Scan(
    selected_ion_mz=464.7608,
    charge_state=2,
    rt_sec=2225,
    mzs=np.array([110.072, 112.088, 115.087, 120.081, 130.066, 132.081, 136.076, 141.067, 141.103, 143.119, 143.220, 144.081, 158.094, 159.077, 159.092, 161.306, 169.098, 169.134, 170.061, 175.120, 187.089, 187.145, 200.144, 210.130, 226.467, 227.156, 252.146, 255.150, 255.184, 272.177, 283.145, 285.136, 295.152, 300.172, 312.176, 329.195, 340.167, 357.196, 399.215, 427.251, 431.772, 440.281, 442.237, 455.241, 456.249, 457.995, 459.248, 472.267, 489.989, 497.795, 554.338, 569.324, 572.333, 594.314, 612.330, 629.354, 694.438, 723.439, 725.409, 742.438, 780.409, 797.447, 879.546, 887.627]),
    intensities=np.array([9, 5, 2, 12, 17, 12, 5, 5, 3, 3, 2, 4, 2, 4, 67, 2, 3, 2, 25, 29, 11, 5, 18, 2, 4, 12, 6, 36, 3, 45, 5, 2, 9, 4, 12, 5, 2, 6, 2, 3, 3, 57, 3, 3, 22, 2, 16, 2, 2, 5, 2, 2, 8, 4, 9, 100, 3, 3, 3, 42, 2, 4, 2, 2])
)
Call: WLGLFHR, 99%
Modifications: none | Molecular formula: C46H65N13O8 | Calculated mass: 927.5079 Da | Error: -0.9 ppm | Bond coverage: 6 of 6 | Measured neutral mass: 927.507 Da | Order not fixed by the main ion series: none
Peak annotations: 629.354 -> y5, 159.092 -> imm(W), 272.177 -> a2, 742.438 -> y6, 175.120 -> y1, 456.249 -> precursor-NH3++, 459.248 -> y3, 312.176 -> y2, 120.081 -> imm(F), 612.330 -> y5-NH3, 295.152 -> y2-NH3, 110.072 -> imm(H), 572.333 -> y4, 357.196 -> b3, 112.088 -> imm(R-NH3), 329.195 -> a3, 300.172 -> b2, 725.409 -> y6-NH3, 455.241 -> internal GLFH, 285.136 -> internal FH, 158.094 -> y1-NH3

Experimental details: Proteolytic enzyme: trypsin. Ions fragmented via HCD.